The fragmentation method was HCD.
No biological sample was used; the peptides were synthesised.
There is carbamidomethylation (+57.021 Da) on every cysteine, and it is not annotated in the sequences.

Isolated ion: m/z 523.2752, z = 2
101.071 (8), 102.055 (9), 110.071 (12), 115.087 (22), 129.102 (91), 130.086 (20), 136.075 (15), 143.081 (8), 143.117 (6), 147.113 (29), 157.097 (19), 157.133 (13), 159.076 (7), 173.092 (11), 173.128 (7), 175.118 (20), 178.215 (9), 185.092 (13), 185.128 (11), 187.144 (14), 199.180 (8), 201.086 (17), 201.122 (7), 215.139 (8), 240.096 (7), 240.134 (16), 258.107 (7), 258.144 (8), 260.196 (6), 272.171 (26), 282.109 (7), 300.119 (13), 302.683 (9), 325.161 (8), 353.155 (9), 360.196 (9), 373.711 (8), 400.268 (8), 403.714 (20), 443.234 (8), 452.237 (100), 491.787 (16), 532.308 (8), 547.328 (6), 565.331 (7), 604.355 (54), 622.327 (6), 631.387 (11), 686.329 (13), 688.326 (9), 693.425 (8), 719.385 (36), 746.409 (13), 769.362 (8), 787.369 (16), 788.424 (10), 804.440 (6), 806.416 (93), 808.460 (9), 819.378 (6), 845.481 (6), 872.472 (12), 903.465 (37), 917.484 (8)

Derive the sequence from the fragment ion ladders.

The precursor is at m/z 523.2752, its charge is 2+, and its neutral mass is 1044.536 Da.

Start at 19.018 (water plus a proton) and follow the y series from the C-terminus:
y1 175.118: +156.100 = R
y2 272.171: +97.053 = P
y3 400.268: +128.097 = K
y4 547.328: +147.060 = F
y5 604.355: +57.027 = G
y6 719.385: +115.030 = D
y7 806.416: +87.031 = S
y8 903.465: +97.049 = P
Last y ion to MH+: 142.08 = a gap consistent with A + A

b ions: N-terminus first, starting mass one proton (1.007):
b2 143.081: +142.074 = a gap consistent with A + A
b3 240.134: +97.053 = P

So far the sequence reads [142.074 Da]PSDGFKPR, with masses in place of the unread parts.

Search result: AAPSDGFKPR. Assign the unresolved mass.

Gap 142.074 -> AA (142.074)
Peptide mass: 1044.535 Da (calculated).

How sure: 0.99
Fragment annotation:
m/z 115.09: a2
m/z 143.08: b2
m/z 157.10: int(PS-CO)
m/z 175.12: y1
m/z 185.09: int(PS)
m/z 240.13: b3
m/z 272.17: y2
m/z 282.11: int(PSD-H2O)
m/z 300.12: int(PSD)
m/z 302.68: y5 2+
m/z 360.20: y6 2+
m/z 400.27: y3
m/z 403.71: y7 2+
m/z 443.23: y8-H2O 2+
m/z 452.24: y8 2+
m/z 547.33: y4
m/z 604.36: y5
m/z 719.39: y6
m/z 806.42: y7
m/z 903.47: y8